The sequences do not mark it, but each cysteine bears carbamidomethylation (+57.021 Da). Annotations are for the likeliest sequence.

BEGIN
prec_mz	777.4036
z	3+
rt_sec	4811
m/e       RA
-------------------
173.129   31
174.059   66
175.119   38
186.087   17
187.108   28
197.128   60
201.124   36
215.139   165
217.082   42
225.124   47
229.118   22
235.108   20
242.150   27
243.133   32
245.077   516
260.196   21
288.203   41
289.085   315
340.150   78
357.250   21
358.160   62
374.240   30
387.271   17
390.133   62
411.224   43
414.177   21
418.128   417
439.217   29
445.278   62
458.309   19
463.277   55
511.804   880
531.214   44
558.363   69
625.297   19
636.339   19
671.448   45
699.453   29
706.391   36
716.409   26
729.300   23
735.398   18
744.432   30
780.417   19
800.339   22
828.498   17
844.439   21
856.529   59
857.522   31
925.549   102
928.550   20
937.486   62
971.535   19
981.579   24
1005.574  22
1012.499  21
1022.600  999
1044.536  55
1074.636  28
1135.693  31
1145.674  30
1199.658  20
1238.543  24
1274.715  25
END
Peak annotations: 260.196: y2 +LK, 374.240: y3 +N, 445.278: y4 +A, 558.363: y5 +L, 671.448: y6 +I, 856.529: y8 +GQ, 1074.636: y10 +FA, 1145.674: y11 +A, 1274.715: y12 +E, 706.391: y13^2 +H, 844.439: y15^2 +EF, 937.486: y16^2 +W, 1044.536: y18^2 +DV, 243.133: b2 +EI, 358.160: b3 +D, 225.124: b2-18, 340.150: b3-18, 439.217: b4-18, 625.297: b5-18, 1238.543: b10-18, 215.139: a2
Potential peptides:
1) EIDVWEFHEAFAGQILANLK	strong
Formula: C109H160N26O31
Mass error: +6.3 ppm
Share of listed intensity explained: 19%

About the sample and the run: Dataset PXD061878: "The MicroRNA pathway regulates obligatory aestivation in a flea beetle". This sample is of Psylliodes chrysocephalus origin. Experimental condition: material: whole body, adult females (pool of 4). Proteins were subjected to digestion with trypsin. For these measurements the instrument was Q Exactive and fragmentation was done by HCD.